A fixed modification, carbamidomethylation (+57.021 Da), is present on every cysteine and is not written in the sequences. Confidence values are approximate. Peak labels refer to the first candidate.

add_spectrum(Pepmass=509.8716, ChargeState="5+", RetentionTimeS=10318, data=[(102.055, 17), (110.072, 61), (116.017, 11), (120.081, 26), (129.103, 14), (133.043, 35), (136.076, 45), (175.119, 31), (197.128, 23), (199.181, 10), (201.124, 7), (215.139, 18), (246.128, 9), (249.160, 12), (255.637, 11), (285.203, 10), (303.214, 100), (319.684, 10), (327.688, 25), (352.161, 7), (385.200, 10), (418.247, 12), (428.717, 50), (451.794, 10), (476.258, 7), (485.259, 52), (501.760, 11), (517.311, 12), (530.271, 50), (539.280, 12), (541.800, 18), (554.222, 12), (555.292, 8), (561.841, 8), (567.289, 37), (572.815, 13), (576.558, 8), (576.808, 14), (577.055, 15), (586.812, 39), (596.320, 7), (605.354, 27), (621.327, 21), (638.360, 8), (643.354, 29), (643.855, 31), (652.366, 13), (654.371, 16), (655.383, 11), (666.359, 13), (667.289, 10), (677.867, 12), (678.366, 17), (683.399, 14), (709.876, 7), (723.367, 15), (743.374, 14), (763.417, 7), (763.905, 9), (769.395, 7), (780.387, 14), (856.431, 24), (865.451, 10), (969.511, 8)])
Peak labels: 175.119 y1; 303.214 y2; 418.247 y3; 517.311 y4; 654.371 y5; 327.688 y5++; 769.395 y6; 385.200 y6++; 856.431 y7; 428.717 y7++; 969.511 y8; 485.259 y8++; 541.800 y9++; 678.366 y11++; 763.417 y13++; 621.327 y17+++; 539.280 b11++; 652.366 b13++; 285.203 y2-H2O; 476.258 y8-H2O++; 255.637 b4-H2O++; 567.289 b5-H2O; 666.359 b6-H2O; 865.451 b9-H2O; 501.760 b10-H2O++; 530.271 b11-H2O++; 586.812 b12-H2O++; 643.354 b13-H2O++; 643.855 b13-NH3++; 723.367 b14-H2O++; 102.055 a1; 215.139 a2; 201.124 internal LS; 352.161 internal DHV; 110.072 imm H; 133.043 imm C(cam)
First choice: ELERGVAGAHGLLCLLSDHVDKR 99%
PTMs: only the fixed ones; Elemental formula: C108H181N35O34S; Calculated monoisotopic mass: 2544.3231 Da; Precursor mass error: -0.6 ppm; Matched intensity: 69%; Backbone bonds with an ion: 14 of 22; Neutral mass: 2544.322 Da; Residues the ladder does not order: E1-V6, A7-H10

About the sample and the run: Species sampled: Homo sapiens. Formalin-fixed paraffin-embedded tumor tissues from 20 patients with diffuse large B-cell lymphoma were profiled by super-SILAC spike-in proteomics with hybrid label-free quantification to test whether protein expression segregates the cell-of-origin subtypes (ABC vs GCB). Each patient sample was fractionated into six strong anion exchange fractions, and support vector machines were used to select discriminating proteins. Conditions of this sample: material: formalin-fixed paraffin-embedded tumor tissue; clinical group: diffuse large B-cell lymphoma; mixed: patient tumor and super-SILAC cell line standard; extract: tryptic peptides, strong anion exchange fractionation. Enzyme used for proteolysis: trypsin. The spectra were recorded with HCD fragmentation.